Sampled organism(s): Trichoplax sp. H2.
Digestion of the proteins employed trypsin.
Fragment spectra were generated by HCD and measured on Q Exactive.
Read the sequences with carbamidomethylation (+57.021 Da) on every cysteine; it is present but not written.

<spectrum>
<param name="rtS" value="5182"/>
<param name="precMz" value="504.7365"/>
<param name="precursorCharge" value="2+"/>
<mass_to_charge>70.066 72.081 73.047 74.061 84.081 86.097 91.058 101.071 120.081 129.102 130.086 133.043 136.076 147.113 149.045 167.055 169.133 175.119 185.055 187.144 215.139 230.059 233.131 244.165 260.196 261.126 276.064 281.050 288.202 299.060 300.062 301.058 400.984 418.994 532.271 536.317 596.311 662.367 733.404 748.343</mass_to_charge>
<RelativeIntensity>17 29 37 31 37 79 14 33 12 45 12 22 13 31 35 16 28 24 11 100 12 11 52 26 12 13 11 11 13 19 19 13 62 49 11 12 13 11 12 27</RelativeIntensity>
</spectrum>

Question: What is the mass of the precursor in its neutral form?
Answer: The expression (m/z − 1.00728) × 2 evaluates to 1007.458 Da.

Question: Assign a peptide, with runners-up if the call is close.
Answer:
1) CDASLDSIK (near certain, 99%)

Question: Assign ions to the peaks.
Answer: 86.10: immonium L/I; 129.10: y1-H2O; 84.08: immonium K-NH3; 147.11: y1; 133.04: a1; 733.40: y7; 130.09: y1-NH3; 260.20: y2; 276.06: b2; 662.37: y6

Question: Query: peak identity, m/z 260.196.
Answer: The ion y2 gives the peak at m/z 260.196; it corresponds to the last 2 residues (IK), charge 1+.

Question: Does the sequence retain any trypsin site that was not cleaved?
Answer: None.

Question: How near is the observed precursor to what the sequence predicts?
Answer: The m/z should be 504.7370 in theory, so the error is -0.9 ppm.